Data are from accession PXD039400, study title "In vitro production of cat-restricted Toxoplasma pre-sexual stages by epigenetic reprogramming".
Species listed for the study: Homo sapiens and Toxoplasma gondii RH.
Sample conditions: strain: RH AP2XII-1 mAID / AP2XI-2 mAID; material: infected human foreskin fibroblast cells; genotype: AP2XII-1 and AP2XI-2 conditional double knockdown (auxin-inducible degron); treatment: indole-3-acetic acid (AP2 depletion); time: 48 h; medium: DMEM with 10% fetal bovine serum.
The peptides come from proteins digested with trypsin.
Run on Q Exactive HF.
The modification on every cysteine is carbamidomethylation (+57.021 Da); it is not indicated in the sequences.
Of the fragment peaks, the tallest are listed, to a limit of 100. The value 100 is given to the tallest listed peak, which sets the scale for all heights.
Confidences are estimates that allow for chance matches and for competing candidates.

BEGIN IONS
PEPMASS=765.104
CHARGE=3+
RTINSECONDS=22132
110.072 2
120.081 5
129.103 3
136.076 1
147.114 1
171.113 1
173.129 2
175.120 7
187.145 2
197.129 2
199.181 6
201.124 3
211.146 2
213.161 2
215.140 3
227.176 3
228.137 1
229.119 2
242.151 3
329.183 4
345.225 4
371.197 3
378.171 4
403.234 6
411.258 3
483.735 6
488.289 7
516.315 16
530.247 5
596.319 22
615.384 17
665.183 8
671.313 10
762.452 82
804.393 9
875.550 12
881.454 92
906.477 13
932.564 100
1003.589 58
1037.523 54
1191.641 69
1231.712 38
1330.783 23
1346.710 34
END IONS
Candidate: LLQELQHTVEVAGIFVLLDR
P(correct): 99%
Modifications: none
Monoisotopic mass: 2292.2842 Da
Intensity explained: 64%
Bond coverage: 12 of 19
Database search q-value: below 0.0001
Protein match: orotate phosphoribosyltransferase (BN1205_074590, B9PKU3)
Protein positions: 186-205
Residues the ladder does not order: Q3-T8, L18-D19
Assignments: 175.120 -> y(1), 403.234 -> y(3), 516.315 -> y(4), 615.384 -> y(5), 762.452 -> y(6), 875.550 -> y(7), 932.564 -> y(8), 1003.589 -> y(9), 1231.712 -> y(11), 1330.783 -> y(12), 227.176 -> b(2), 1191.641 -> b(10), 596.319 -> b(10)++, 199.181 -> a(2), 171.113 -> VA internal, 173.129 -> TV-CO internal, 201.124 -> TV internal, 213.161 -> VL internal, 228.137 -> VAG internal, 229.119 -> VE internal, 242.151 -> LQ internal, 371.197 -> LQE internal, 110.072 -> imm H, 120.081 -> imm F